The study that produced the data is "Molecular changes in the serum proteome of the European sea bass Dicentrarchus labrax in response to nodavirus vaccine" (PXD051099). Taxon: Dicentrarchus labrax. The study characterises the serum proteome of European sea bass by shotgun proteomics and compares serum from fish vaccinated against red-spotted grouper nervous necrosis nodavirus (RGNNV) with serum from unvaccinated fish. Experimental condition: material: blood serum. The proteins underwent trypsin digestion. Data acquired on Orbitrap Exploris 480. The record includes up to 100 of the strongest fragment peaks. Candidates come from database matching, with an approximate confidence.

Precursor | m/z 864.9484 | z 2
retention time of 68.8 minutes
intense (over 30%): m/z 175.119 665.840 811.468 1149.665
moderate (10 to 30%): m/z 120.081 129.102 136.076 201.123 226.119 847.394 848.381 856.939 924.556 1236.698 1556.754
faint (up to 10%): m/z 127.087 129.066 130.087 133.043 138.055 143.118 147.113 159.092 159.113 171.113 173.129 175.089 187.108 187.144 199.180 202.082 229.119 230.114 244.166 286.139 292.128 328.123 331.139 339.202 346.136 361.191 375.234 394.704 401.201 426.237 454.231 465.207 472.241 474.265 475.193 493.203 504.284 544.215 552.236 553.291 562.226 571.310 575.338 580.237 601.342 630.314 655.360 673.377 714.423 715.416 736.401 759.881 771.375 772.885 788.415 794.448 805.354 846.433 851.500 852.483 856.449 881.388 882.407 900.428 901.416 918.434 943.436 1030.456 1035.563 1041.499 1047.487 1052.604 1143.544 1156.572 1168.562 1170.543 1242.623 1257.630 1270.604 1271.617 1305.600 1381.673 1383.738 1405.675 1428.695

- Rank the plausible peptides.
  SGGSGFSPQLPPIETVR (firm)

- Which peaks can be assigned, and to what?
  175.119 → y1
375.234 → y3
504.284 → y4
714.423 → y6
811.468 → y7
924.556 → y8
1052.604 → y9
1149.665 → y10
575.338 → y10^2
1236.698 → y11
1383.738 → y12
202.082 → b3
346.136 → b5
493.203 → b6
580.237 → b7
805.354 → b9
918.434 → b10
794.448 → y7-NH3
1035.563 → y9-NH3
328.123 → b5-H2O
475.193 → b6-H2O
562.226 → b7-H2O
900.428 → b10-H2O
901.416 → b10-NH3
465.207 → a6
856.449 → prec-NH3^2
173.129 → int. TV-CO
201.123 → int. TV
226.119 → int. PQ
292.128 → int. SGF
339.202 → int. PQL
426.237 → int. SPQL
120.081 → F immonium

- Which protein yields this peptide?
  Alpha-2-macroglobulin (A0A8P4K7D0), residues 716 to 732; the same sequence is also encoded elsewhere (other genes: 4).

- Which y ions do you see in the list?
  y1, y3, y4, y6, y7, y8, y9, y10, y11 and y12.

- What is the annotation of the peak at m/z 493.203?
  At m/z 493.203: b6, corresponding to the first 6 residues (SGGSGF), charge 1+.